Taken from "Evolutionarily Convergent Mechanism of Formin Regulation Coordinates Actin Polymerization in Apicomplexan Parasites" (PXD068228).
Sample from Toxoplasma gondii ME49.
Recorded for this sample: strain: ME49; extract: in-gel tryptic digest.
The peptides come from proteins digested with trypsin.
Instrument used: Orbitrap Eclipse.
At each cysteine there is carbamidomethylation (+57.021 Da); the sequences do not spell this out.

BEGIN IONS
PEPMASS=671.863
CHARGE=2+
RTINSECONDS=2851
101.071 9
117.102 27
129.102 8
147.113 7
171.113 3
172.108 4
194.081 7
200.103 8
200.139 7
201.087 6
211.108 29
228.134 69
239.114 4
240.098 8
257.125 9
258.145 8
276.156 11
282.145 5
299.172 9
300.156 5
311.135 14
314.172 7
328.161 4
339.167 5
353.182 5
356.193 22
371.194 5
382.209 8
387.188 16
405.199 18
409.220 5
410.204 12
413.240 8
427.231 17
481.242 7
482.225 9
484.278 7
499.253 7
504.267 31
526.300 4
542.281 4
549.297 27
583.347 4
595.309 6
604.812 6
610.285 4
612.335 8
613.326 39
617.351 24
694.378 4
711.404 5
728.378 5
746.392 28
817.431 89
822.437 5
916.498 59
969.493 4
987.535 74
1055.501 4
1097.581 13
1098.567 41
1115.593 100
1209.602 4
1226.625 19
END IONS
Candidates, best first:
#1 VQQAVAEIVEEK | 99%
Mods: none; Elemental formula: C58H99N15O21; Calculated mass: 1341.7140 Da; Explained intensity: 85%; Bonds covered: 10 of 11; From protein: Uncharacterized protein (TGME49_230940, S8F2W9); Neutral mass: 1341.711 Da
Identified fragments:
* 1115.593 = y10
* 817.431 = y7
* 987.535 = y9
* 228.134 = b2
* 916.498 = y8
* 1098.567 = y10-NH3
* 613.326 = y11-H2O++
* 504.267 = y4
* 211.108 = b2-NH3
* 746.392 = y6
* 549.297 = y10-H2O++
* 617.351 = y5
* 356.193 = b3
* 1226.625 = y11-NH3
* 405.199 = y3
* 427.231 = b4
* 387.188 = y3-H2O
* 1097.581 = y10-H2O
* 410.204 = b4-NH3
* 276.156 = y2
* 299.172 = int QAV
* 257.125 = int QQ
* 101.071 = Imm-Q
* 200.103 = int QA
* 413.240 = int VAEI
* 129.102 = y1-H2O
* 258.145 = y2-H2O
* 314.172 = int AEI
* 147.113 = y1
* 200.139 = a2
* 201.087 = int AE
* 339.167 = b3-NH3
* 371.194 = int AVAE
* 300.156 = int VAE
* 409.220 = y7++
* 728.378 = y6-H2O
* 282.145 = int VAE-H2O
* 822.437 = b8-NH3
* 526.300 = b5
* 172.108 = int QA-CO
* 328.161 = int QQA
* 171.113 = int AV